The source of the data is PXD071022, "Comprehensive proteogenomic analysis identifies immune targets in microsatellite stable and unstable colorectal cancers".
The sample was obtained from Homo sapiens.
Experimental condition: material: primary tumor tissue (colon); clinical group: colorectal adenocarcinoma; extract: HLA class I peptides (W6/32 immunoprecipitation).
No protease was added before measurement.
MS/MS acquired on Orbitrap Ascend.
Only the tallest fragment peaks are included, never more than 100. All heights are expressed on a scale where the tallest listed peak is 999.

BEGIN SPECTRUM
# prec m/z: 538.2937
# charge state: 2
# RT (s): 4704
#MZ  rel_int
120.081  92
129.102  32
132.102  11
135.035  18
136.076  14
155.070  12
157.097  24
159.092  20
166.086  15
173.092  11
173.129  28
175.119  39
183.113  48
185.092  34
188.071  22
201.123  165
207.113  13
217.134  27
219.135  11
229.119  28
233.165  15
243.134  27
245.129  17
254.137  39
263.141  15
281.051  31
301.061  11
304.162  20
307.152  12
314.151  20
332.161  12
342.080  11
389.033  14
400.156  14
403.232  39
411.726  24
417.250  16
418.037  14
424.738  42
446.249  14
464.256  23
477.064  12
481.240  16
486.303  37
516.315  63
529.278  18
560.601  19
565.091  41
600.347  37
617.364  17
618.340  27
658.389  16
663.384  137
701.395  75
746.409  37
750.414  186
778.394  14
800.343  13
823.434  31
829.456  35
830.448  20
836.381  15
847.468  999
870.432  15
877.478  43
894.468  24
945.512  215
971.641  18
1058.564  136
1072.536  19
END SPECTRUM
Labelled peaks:
175.12: y(1) +R
304.16: y(2) +E
403.23: y(3) +V
516.32: y(4) +L
663.38: y(5) +F
750.41: y(6) +S
847.47: y(7) +P
229.12: b(2) +EV
829.46: y(7)-H2O
830.45: y(7)-NH3
201.12: a(2)
157.10: int. PS-CO
185.09: int. PS
314.15: int. PSF-H2O
332.16: int. PSF
120.08: immonium F
Match: EVPSFLVER
Posterior probability: 0.99
Modifications: none
Molecular formula: C49H78N12O15
Monoisotopic mass: 1074.5710 Da
Error: +1.8 ppm
Bond coverage: 7 of 8
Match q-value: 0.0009
Species: Homo sapiens